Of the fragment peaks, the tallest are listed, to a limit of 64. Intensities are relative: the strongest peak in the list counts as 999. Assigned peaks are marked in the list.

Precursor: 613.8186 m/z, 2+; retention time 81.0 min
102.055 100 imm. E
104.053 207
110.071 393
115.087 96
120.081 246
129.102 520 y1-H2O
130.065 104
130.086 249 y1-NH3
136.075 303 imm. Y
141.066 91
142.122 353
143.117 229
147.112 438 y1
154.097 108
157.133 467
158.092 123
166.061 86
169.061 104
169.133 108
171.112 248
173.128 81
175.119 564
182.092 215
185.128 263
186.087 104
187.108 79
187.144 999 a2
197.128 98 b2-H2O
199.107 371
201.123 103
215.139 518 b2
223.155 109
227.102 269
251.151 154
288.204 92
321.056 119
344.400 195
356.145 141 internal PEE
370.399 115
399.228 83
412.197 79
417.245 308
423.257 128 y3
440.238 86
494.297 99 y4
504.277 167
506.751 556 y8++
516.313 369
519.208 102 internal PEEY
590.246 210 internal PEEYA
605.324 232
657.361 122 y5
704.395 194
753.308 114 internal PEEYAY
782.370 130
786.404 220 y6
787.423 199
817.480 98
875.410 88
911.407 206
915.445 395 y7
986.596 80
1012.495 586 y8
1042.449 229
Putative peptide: ITPEEYAYIK, 0.99
Precursor mass error: -0.3 ppm; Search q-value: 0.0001; Protein match: DNA polymerase (2, P03680); Protein positions: 158-167; Precursor neutral mass: 1225.623 Da; Residues the ladder does not order: I1-T2, Y8-I9

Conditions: PURE reactions (37 °C, 16 h) digested overnight with trypsin in ammonium bicarbonate; nano-LC C18 (50 cm, 105 min gradient) on Q Exactive Plus, data-dependent top-10 HCD. Sample conditions: material: cell-free expression reaction (PURE system); time: 16 h at 37 °C; extract: tryptic digest. Enzyme: trypsin.